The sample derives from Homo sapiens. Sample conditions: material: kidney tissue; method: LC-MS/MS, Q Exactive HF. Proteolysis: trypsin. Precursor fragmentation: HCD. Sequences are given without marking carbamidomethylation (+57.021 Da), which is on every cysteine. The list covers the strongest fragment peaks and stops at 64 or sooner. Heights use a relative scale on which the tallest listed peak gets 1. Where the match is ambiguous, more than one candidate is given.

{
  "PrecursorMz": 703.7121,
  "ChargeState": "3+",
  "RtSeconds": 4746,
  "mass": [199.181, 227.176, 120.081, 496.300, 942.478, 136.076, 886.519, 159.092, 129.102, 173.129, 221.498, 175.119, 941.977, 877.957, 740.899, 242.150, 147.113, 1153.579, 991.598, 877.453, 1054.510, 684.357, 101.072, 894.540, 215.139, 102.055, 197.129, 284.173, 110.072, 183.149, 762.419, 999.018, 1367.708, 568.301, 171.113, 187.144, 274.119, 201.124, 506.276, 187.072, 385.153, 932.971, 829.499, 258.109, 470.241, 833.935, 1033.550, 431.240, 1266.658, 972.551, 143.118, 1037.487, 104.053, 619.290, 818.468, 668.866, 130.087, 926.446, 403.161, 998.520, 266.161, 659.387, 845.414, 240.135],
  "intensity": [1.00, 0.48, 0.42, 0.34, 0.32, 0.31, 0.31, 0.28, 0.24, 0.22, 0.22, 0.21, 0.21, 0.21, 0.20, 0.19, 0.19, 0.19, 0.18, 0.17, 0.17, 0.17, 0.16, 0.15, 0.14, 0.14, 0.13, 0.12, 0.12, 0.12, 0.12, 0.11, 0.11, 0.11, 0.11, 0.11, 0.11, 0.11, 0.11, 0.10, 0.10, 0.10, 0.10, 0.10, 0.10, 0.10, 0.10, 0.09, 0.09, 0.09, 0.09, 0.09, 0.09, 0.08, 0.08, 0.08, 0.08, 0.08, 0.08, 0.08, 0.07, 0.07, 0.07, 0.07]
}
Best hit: LLESWLTLVQDDKHFHK, probability 99%
Mods: none; Monoisotopic mass: 2108.1055 Da; Matched intensity: 63%; Cleavages seen: 14 of 16; Source protein: Exportin-4 (XPO4, Q9C0E2); Location: 406-422; Protein's organism: Homo sapiens; Observed mass: 2108.114 Da; Order taken from the database: D11-K13
Identified fragments:
101.072 imm. Q
102.055 imm. E
110.072 imm. H
120.081 imm. F
129.102 y1-H2O
130.087 y1-NH3
147.113 y1
159.092 imm. W
187.144 internal LT-CO
197.129 internal LT-H2O
199.181 a2
215.139 internal LT
227.176 b2
266.161 y2-H2O
274.119 internal SW
284.173 y2
385.153 internal ESW-H2O
403.161 internal ESW
431.240 y3
568.301 y4
684.357 y11(2+)
740.899 y12(2+)
833.935 y13(2+)
877.453 y14(2+)
877.957 y14(2+) M+1
926.446 y7
932.971 y15-H2O(2+)
941.977 y15(2+)
942.478 y15(2+) M+1
998.520 y16(2+)
999.018 y16(2+) M+1
1037.487 y8-NH3
1054.510 y8
1153.579 y9
1266.658 y10
1367.708 y11